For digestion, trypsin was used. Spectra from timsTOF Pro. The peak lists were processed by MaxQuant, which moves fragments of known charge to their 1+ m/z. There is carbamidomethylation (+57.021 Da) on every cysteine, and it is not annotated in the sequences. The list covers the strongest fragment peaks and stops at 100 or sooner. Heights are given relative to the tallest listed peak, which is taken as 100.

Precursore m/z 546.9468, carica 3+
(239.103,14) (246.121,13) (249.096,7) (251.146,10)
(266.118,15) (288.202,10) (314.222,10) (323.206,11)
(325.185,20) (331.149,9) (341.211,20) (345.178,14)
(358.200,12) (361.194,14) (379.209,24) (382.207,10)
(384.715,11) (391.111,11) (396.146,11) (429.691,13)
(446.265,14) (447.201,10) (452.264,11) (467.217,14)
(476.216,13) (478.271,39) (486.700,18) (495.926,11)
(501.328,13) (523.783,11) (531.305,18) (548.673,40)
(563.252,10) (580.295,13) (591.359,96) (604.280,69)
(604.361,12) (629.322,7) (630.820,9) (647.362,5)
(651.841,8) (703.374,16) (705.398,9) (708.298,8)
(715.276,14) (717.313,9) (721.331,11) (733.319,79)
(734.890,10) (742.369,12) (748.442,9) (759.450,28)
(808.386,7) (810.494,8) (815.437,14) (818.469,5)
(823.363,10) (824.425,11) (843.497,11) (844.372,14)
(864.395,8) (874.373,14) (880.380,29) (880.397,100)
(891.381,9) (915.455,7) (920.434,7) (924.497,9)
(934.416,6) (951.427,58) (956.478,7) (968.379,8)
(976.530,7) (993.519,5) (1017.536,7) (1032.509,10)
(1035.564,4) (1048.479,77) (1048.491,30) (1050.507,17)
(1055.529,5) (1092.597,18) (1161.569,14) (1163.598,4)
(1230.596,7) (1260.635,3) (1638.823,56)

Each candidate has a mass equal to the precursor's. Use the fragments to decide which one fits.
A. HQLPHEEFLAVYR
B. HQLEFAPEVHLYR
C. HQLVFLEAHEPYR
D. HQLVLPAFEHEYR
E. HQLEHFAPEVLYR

D = HQLVLPAFEHEYR. The matched b and y ions number 5 for A, 3 for B, 5 for C, 15 for D and 3 for E.

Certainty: 99%
Assigned peaks:
y3: 467.217
y4: 604.280
y5: 733.319
y6: 880.397
y7: 951.427
y7²⁺: 476.216
y8: 1048.479
y9: 1161.569
y10: 1260.635
y10²⁺: 630.820
b3: 379.209
b4: 478.271
b5: 591.359
b7: 759.450
b9: 1035.564
y7-NH3: 934.416
b2-NH3: 249.096
b3-H2O: 361.194
b9-H2O: 1017.536
precursor: 1638.823